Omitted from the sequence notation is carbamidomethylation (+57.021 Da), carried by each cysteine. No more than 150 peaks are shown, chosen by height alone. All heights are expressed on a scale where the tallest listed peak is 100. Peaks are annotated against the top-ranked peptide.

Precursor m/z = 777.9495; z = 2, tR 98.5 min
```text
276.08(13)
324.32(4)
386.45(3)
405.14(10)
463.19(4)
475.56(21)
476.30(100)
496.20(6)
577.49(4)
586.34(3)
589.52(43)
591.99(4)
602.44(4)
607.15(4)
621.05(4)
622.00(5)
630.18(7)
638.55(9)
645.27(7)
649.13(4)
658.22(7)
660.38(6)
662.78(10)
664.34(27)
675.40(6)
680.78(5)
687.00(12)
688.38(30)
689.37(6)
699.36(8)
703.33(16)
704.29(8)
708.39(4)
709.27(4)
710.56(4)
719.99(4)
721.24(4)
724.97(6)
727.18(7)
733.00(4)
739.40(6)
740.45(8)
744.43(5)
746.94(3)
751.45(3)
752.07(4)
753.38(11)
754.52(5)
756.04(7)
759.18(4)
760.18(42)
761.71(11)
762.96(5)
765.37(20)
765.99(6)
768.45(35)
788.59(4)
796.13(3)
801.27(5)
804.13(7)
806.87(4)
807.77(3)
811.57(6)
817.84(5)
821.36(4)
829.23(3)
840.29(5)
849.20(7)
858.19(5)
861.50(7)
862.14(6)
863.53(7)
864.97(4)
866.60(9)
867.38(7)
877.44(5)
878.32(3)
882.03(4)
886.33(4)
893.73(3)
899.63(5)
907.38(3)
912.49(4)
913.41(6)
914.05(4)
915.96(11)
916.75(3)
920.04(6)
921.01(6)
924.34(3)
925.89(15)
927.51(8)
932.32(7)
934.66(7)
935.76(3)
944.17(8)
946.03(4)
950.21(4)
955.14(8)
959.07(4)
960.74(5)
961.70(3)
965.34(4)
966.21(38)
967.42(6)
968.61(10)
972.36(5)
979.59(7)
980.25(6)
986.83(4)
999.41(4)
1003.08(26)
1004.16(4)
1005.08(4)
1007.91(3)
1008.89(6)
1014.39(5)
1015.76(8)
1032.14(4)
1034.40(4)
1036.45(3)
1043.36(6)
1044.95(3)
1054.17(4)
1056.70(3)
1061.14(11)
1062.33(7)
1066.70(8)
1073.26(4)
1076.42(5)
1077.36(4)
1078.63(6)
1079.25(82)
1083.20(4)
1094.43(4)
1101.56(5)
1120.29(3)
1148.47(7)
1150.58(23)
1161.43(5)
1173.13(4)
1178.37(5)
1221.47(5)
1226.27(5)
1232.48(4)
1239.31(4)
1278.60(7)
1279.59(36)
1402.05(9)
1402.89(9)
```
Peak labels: y4 476.30 | y5 +I 589.52 | y6 +V 688.38 | y10 1150.58 | y11 +E 1279.59 | b2 +FQ 276.08 | b3 +E 405.14 | b8 966.21 | b9 +I 1079.25 | parent-H2O^2+ 768.45 | y6 13C 689.37
Leading candidate: FQEFSDIVIPLIK[Label:13C(6)], 0.99
Molecular formula: C69[13C]6H117N15O20
Monoisotopic mass: 1553.8801 Da
Mass error: +2.8 ppm
Matched intensity: 32%
Cleavages seen: 5 of 12
Protein match: Proteasome adapter and scaffold protein ECM29 (Ecpas, Q6PDI5)
Taxon: Mus musculus
Measured neutral mass: 1553.884 Da

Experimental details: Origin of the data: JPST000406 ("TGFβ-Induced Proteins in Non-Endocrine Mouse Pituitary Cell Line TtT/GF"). The sample derives from Mus musculus. Experimental condition: strain: TtT/GF; material: cultured cells; silac mix: vehicle (light) and SB431542 TGFβ receptor I inhibitor (heavy); fraction: fraction 3. Cleavage enzyme: trypsin. Acquisition instrument: LTQ Orbitrap. Expect fragment mass errors of up to 0.5 m/z.